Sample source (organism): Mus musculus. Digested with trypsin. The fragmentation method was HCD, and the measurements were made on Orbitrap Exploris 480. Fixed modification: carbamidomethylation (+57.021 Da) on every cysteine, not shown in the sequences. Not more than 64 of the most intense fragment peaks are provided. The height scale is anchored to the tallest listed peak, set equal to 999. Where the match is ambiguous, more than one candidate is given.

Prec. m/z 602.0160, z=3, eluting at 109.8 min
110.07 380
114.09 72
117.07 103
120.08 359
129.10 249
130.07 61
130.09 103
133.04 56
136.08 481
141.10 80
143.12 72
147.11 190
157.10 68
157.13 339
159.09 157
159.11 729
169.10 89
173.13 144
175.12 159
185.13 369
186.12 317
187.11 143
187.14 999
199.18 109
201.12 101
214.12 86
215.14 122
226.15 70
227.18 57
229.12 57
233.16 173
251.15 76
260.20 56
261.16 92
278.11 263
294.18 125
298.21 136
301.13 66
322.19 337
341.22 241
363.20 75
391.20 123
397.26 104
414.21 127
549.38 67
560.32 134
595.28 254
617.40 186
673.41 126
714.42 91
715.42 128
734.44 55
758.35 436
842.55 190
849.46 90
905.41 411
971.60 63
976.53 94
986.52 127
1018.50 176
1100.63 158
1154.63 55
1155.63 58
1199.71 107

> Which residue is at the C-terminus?
Lysine, symbol K.

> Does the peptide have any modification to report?
Nope.

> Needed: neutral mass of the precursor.
The expression (m/z − 1.00728) × 3 evaluates to 1803.026 Da.

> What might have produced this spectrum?
TLGGYLVEEPKPLLFK
Reliability: strong
Alternative assignments: none close

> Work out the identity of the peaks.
{"187.14": "a2", "136.08": "imm(Y)", "120.08": "imm(F)", "278.11": "GGY internal", "129.10": "y1-H2O", "842.55": "y7", "147.11": "y1", "617.40": "y5", "1100.63": "y9", "294.18": "y2", "391.20": "LGGY internal", "215.14": "b2", "1199.71": "y10", "130.09": "y1-NH3", "549.38": "PKPLL internal", "971.60": "y8"}